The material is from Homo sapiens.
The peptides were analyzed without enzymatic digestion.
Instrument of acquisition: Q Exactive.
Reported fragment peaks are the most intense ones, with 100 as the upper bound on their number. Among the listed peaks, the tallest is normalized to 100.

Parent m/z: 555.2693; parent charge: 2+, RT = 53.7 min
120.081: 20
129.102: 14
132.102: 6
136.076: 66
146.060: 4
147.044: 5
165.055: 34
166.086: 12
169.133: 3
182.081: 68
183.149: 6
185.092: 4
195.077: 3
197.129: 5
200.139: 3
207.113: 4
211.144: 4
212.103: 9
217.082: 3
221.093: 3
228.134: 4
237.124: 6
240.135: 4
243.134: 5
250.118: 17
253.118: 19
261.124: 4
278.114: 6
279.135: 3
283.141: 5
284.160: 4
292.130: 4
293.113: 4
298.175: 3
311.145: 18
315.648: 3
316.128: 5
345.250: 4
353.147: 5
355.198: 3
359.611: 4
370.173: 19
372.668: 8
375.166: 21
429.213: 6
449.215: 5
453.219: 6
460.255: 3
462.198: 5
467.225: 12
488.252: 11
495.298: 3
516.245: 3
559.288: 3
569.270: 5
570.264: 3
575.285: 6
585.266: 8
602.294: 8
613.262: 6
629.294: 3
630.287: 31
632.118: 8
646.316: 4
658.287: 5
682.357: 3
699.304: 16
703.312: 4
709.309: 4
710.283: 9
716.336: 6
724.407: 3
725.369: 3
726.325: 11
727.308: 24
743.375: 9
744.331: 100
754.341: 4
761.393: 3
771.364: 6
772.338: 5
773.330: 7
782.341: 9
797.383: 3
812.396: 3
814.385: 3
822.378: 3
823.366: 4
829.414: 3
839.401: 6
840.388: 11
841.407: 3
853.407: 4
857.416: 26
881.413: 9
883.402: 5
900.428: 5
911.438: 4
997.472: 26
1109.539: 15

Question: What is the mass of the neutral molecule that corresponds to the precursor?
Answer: Using (m/z − 1.00728) × 2, the mass is 1108.524 Da.

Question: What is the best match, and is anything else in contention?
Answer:
1. NPASPYNLAY | confident

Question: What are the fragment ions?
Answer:
182.081,y1
253.118,y2
212.103,b2
283.141,b3
370.173,b4
467.225,b5
630.287,b6
744.331,b7
857.416,b8
195.077,b2-NH3
353.147,b4-NH3
449.215,b5-H2O
613.262,b6-NH3
726.325,b7-H2O
727.308,b7-NH3
839.401,b8-H2O
840.388,b8-NH3
602.294,a6
716.336,a7
185.092,int SP
200.139,int NL-CO
228.134,int NL
250.118,int YN-CO
261.124,int PY
278.114,int YN
375.166,int PYN
462.198,int SPYN
488.252,int PYNL
516.245,int PASPY
559.288,int PYNLA
136.076,immonium Y

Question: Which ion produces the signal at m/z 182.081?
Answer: At m/z 182.081 the ion is y1, which denotes the last residue (Y), charge 1+.

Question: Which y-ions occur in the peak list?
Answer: y1 and y2.